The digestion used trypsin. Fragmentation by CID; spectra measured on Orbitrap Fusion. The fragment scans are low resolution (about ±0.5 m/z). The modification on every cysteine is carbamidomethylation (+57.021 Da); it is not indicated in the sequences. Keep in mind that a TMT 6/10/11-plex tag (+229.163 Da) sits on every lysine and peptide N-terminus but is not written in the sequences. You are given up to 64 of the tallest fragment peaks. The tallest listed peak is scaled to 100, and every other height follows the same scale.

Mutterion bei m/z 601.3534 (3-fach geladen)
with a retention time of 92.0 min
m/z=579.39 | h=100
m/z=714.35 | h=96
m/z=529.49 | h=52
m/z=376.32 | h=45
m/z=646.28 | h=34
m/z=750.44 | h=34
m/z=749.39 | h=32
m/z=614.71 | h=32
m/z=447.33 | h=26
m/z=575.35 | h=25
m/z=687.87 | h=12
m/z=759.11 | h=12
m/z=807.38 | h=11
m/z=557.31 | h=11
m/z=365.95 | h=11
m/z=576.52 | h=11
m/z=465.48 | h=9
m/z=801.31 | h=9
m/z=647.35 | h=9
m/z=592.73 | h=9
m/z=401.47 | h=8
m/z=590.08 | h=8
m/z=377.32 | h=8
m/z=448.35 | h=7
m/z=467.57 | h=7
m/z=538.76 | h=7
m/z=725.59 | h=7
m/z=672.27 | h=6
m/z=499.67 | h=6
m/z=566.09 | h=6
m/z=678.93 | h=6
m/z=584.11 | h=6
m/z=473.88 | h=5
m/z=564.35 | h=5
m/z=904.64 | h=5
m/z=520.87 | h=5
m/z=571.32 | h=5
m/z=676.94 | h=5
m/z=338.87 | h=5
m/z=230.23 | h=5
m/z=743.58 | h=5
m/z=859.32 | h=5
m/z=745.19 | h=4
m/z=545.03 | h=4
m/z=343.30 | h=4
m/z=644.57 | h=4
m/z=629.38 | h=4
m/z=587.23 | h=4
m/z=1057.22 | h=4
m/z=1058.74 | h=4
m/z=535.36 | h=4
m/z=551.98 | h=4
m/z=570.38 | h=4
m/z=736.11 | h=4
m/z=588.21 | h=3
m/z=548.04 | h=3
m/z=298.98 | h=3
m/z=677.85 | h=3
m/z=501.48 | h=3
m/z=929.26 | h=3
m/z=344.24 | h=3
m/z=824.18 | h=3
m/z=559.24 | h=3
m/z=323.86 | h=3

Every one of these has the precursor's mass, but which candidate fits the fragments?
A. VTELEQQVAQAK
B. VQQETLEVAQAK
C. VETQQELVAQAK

A.

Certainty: 0.99
Annotated peaks:
y1 376.32
y2 447.33
y3 575.35
y4 646.28
y7^2 501.48
b3 559.24
b4 672.27
b5 801.31
b5^2 401.47
b6^2 465.48
b7^2 529.49
b9^2 614.71
b11^2 714.35
y4-NH3 629.38
y3-H2O or y8-NH3^2 557.31
y1 isotope 377.32
y2 isotope 448.35
y3 isotope 576.52
y4 isotope 647.35